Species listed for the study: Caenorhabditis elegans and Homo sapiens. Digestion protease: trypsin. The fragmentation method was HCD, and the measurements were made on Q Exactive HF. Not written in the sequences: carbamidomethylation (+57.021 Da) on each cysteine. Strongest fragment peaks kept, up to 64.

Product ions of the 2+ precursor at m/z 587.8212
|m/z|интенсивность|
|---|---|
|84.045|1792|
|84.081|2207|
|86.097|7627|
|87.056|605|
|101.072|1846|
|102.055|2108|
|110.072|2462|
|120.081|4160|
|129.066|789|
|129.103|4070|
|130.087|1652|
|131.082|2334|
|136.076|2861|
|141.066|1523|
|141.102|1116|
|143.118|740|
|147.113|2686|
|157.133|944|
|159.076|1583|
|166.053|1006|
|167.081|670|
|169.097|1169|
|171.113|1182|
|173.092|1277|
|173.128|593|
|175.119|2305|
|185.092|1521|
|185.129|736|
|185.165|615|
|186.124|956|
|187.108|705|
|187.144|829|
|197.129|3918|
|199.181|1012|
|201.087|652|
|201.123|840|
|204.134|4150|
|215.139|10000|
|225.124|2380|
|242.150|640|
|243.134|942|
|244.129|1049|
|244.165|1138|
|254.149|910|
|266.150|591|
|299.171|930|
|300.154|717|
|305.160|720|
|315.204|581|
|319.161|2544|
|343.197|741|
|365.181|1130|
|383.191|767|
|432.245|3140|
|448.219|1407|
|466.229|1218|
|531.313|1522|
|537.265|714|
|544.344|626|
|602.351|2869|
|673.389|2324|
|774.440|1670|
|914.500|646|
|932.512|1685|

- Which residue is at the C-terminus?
  K (lysine).

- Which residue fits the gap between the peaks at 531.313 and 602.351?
  The peaks are 71.038 apart, matching alanine (A) with residue mass 71.037.

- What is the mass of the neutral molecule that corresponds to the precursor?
  Take the m/z, subtract 1.00728, multiply what remains by 2, and you get 1173.628 Da.

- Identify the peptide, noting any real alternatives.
  ELGTTAAVLDGK
Confidence: 99%

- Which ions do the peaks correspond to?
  [(147.113, "y1"), (204.134, "y2"), (319.161, "y3"), (432.245, "y4"), (531.313, "y5"), (602.351, "y6"), (673.389, "y7"), (774.440, "y8"), (932.512, "y10"), (243.134, "b2"), (300.154, "b3"), (129.103, "y1-H2O"), (130.087, "y1-NH3"), (186.124, "y2-H2O"), (187.108, "y2-NH3"), (914.500, "y10-H2O"), (225.124, "b2-H2O"), (383.191, "b4-H2O"), (102.055, "a1"), (215.139, "a2"), (131.082, "int(GT-CO)"), (141.066, "int(GT-H2O)"), (143.118, "int(LG-CO)"), (159.076, "int(GT)"), (171.113, "int(LG)"), (173.092, "int(TA)"), (242.150, "int(AAV)"), (244.129, "int(TAA)"), (343.197, "int(TAAV)"), (84.045, "immonium E-H2O"), (84.081, "immonium K-NH3"), (86.097, "immonium L/I")]